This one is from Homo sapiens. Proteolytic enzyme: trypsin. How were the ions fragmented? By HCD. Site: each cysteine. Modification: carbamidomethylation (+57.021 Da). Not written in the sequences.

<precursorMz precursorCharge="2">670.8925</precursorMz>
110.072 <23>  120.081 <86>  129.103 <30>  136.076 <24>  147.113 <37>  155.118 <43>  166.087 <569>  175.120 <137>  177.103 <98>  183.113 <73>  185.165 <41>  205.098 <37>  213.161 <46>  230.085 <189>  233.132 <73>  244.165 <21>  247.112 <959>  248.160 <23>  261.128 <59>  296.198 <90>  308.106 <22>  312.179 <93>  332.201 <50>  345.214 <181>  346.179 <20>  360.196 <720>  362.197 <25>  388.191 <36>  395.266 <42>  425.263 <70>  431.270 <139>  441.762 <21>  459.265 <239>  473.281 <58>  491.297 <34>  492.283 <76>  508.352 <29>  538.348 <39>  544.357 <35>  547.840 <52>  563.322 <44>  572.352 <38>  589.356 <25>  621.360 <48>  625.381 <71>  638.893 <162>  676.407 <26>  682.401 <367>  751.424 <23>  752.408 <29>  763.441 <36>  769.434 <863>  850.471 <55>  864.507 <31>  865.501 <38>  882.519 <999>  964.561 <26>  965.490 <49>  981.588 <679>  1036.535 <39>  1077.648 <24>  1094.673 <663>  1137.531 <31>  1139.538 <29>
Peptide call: VM[Oxidation]IVLSGSLLHR, 0.99
PTMs: oxidation on M2 | Chemical formula: C59H105N17O16S | Mass error: +4.4 ppm | Bonds covered: 11 of 11 | Observed mass: 1339.770 Da | Order taken from the database: none
Peaks accounted for: 110.072 [immonium H], 175.120 [y1], 183.113 [b2-CH4SO], 185.165 [int. IV-CO], 213.161 [int. IV], 233.132 [int. M[Oxidation]I-CO], 247.112 [b2], 261.128 [int. M[Oxidation]I], 296.198 [b3-CH4SO], 312.179 [y2], 332.201 [a3], 360.196 [b3], 395.266 [b4-CH4SO], 425.263 [y3], 431.270 [a4], 441.762 [y8++], 459.265 [b4], 473.281 [int. M[Oxidation]IVL], 491.297 [y9++], 508.352 [b5-CH4SO], 538.348 [y4], 544.357 [a5], 547.840 [y10++], 572.352 [b5], 589.356 [y11-CH4SO++], 621.360 [y11++], 625.381 [y5], 638.893 [precursor-CH4SO++], 682.401 [y6], 751.424 [y7-H2O], 752.408 [y7-NH3], 769.434 [y7], 864.507 [y8-H2O], 882.519 [y8], 964.561 [y9-NH3], 981.588 [y9], 1077.648 [y10-NH3], 1094.673 [y10]